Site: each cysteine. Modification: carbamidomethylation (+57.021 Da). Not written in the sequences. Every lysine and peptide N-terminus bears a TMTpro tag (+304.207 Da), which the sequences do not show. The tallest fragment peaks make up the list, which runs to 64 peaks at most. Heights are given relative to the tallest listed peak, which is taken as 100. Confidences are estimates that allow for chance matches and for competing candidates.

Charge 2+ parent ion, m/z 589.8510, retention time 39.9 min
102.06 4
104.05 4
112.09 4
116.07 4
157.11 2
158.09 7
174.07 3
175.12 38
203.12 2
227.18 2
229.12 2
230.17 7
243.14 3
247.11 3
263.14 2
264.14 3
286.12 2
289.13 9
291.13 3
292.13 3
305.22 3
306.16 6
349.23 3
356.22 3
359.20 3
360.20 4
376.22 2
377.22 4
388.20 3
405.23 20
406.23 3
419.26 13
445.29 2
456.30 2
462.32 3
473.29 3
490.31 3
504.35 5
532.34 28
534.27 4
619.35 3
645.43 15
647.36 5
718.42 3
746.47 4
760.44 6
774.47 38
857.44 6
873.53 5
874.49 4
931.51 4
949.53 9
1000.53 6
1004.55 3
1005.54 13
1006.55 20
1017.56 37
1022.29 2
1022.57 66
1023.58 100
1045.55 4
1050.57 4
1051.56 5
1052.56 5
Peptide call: NLIEVMR (0.99)
Chemical formula: C45[13C]7H92N12[15N]2O14S; Precursor mass error: +5.2 ppm; Bonds covered: 6 of 6; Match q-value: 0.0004; Protein match: Sorting and assembly machinery component 50 homolog (Samm50, Q8BGH2); Position in protein: 75-81; Species: Mus musculus; Observed mass: 1177.687 Da; Order taken from the database: none
Matched peaks: 102.06 Imm-E | 104.05 Imm-M | 112.09 Imm-R-NH3 | 157.11 y(1)-H2O | 158.09 y(1)-NH3 | 175.12 y(1) | 289.13 y(2)-NH3 | 305.22 cleaved tag | 306.16 y(2) | 356.22 int(LIE) | 388.20 y(3)-NH3 | 405.23 y(3) | 419.26 b(1) | 504.35 a(2) | 532.34 b(2) | 534.27 y(4) | 645.43 b(3) | 647.36 y(5) | 746.47 a(4) | 760.44 y(6) | 774.47 b(4) | 873.53 b(5)

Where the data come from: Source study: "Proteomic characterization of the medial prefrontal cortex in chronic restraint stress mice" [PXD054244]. Sample from Mus musculus. Recorded for this sample: material: medial prefrontal cortex. Cleavage enzyme: trypsin. Acquisition was done on Orbitrap Fusion Lumos.